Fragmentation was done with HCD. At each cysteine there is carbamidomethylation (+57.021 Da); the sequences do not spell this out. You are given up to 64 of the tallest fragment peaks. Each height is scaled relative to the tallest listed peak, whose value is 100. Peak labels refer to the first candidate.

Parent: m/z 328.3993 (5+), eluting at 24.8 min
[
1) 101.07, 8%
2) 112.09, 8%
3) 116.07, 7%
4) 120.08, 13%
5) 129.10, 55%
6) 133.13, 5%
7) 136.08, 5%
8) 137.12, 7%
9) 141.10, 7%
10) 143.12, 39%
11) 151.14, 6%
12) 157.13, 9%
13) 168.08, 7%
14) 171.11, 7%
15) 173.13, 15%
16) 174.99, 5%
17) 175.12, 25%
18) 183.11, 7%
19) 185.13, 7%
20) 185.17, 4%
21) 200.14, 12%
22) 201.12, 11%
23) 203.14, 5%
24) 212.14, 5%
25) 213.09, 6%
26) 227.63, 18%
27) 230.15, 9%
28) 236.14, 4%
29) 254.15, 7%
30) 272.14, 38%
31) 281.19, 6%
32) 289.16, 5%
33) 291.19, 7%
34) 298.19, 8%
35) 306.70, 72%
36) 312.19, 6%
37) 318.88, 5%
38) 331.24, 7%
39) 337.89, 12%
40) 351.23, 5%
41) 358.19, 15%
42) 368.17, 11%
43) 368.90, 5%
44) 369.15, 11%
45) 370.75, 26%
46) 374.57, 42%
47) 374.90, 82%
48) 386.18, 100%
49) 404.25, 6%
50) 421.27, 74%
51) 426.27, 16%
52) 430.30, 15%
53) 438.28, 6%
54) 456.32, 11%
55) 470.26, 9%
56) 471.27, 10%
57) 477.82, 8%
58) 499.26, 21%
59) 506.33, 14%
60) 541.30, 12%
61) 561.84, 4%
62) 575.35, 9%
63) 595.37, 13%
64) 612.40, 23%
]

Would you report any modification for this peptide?
No modification to report.

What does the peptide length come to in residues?
Length: 14 residues.

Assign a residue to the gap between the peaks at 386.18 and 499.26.
A gap of 113.08 fits leucine or isoleucine (L/I), residue mass 113.08.

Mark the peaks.
175.12 (y1 +R); 612.40 (y5); 306.70 (y5^2); 370.75 (y6^2 +K); 421.27 (y7^2 +T); 281.19 (y7^3); 477.82 (y8^2 +I); 318.88 (y8^3); 506.33 (y9^2 +G); 337.89 (y9^3); 272.14 (b2 +RD); 386.18 (b3 +N); 499.26 (b4 +I); 595.37 (y5-NH3); 298.19 (y5-NH3^2); 561.84 (y10-NH3^2); 368.17 (b3-H2O); 369.15 (b3-NH3); 358.19 (a3); 471.27 (a4); 143.12 (internal GI-CO); 157.13 (internal AI-CO); 171.11 (internal GI); 185.13 (internal AI); 212.14 (internal TK-H2O); 230.15 (internal TK); 438.28 (internal PAIR); 101.07 (Q immonium); 112.09 (R-NH3 immonium)

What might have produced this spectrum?
RDNIQGITKPAIRR (0.99)